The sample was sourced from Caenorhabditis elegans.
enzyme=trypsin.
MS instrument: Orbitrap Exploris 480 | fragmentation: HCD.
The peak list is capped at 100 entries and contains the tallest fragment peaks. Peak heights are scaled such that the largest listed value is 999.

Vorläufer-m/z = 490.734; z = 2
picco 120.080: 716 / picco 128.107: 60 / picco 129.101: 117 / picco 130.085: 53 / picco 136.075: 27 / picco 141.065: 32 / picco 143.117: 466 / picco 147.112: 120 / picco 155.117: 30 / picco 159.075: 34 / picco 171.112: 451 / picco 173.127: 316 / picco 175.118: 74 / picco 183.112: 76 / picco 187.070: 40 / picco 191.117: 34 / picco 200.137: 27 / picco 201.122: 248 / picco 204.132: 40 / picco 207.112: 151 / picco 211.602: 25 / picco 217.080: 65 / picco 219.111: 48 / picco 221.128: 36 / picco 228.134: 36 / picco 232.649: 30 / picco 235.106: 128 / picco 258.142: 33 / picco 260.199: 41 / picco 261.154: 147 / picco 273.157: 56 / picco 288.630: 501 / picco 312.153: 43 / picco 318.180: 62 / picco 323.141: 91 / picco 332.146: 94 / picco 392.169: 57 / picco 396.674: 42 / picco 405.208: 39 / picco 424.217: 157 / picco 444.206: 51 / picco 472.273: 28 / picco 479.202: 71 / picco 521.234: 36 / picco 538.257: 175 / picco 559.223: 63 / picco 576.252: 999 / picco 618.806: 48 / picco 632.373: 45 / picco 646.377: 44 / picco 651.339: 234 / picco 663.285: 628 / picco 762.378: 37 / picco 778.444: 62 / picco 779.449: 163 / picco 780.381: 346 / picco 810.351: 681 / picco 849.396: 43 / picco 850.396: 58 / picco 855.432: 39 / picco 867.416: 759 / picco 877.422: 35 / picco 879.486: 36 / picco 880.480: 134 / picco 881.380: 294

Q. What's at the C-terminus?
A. R, that is, arginine.

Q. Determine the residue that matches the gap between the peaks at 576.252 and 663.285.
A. Spacing 87.033 -> serine (S), residue mass 87.032.

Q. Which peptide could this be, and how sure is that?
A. VAFSPSGC[Carbamidomethyl]R
Confidence in the match: almost certain

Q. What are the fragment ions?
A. 576.252 -> y5; 120.080 -> F immonium; 810.351 -> y7; 663.285 -> y6; 288.630 -> y5^2; 143.117 -> a2; 171.112 -> b2; 881.380 -> y8; 207.112 -> int FS-CO; 235.106 -> int FS; 332.146 -> y6^2; 323.141 -> y6-H2O^2; 175.118 -> y1; 479.202 -> y4; 559.223 -> y5-NH3; 318.180 -> b3; 392.169 -> y3; 219.111 -> int AF; 396.674 -> y7-H2O^2; 405.208 -> b4; 191.117 -> int AF-CO

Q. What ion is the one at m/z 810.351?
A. m/z 810.351 represents y7, namely the last 7 residues (FSPSGCR), charge 1+.

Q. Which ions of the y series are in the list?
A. y1, y3, y4, y5, y6, y7 and y8.

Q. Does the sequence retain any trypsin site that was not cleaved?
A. Missed cleavages: none.